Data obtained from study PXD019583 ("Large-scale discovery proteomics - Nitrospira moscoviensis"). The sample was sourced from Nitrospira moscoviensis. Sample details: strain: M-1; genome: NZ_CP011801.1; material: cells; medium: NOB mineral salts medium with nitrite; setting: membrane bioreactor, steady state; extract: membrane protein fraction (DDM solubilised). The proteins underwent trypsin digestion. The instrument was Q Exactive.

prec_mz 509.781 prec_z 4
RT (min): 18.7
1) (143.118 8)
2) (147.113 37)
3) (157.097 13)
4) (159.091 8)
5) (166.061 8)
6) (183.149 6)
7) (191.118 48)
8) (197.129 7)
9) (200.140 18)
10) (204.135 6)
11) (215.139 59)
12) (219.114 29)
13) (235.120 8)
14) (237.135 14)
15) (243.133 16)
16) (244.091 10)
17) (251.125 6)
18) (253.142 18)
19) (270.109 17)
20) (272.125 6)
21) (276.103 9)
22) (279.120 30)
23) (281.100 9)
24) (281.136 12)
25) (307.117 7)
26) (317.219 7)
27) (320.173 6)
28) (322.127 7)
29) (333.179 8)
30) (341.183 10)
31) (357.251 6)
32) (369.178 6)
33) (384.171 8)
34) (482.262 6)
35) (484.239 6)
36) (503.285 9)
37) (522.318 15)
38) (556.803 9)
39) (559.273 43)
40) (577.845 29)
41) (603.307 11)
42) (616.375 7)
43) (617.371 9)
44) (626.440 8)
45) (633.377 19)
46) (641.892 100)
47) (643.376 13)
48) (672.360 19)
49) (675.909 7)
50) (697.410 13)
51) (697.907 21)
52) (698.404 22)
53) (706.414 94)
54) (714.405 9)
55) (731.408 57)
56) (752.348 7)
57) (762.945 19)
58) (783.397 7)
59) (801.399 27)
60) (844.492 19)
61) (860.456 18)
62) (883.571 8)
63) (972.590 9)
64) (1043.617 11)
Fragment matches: 147.113 = y1 | 731.408 = y6 | 844.492 = y7 | 972.590 = y8 | 1043.617 = y9 | 522.318 = y9 2+ | 762.945 = y14 2+ | 276.103 = b3
Top candidate: GAM(ox)VHPGDVLAKIPRETTK
Confidence: good, 90%
PTMs: oxidation on M3 | Molecular formula: C88H150N26O27S | Cleavages seen: 7 of 18 | From protein: DNA-directed RNA polymerase subunit beta' (rpoC, A0A0K2G9J9) | Organism: Nitrospira moscoviensis